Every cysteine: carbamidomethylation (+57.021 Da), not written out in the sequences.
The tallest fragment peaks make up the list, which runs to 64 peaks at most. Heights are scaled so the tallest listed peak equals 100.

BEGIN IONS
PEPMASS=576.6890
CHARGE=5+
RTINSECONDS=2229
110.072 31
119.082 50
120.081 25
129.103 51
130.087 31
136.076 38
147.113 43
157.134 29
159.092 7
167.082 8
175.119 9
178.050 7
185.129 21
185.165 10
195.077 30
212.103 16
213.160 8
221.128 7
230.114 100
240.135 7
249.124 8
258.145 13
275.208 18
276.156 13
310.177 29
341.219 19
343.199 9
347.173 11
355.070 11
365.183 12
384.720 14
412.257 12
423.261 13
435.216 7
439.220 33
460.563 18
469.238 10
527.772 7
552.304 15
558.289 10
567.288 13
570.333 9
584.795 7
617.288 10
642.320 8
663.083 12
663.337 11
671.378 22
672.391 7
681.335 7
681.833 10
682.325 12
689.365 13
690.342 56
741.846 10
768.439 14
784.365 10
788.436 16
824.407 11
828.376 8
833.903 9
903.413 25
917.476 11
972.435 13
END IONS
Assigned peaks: 147.113 is y1 +K, 276.156 is y2 +E, 439.220 is y3 +Y, 552.304 is y4 +I, 689.365 is y5 +H, 788.436 is y6 +V, 917.476 is y7 +E, 527.772 is y8++ +H, 584.795 is y9++ +N, 690.342 is y11++ +PN, 460.563 is y11+++, 129.103 is y1-H2O, 130.087 is y1-NH3, 258.145 is y2-H2O, 681.335 is y11-H2O++, 681.833 is y11-NH3++, 343.199 is int(TQI), 110.072 is imm H, 136.076 is imm Y, 159.092 is imm W
ID: [+43.0058]-AWNKDRTQIAICPNNHEVHIYEK
Estimated confidence: 0.90
PTMs: carbamylation on the N-terminus
Formula: C125H191N39O38S
Calculated mass: 2878.3933 Da
Precursor mass error: +5.3 ppm
Matched intensity: 38%
From protein: Actin-related protein 2/3 complex subunit 1B (ARPC1B, O15143)

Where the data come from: Biological source: Homo sapiens. The fragmentation method was HCD.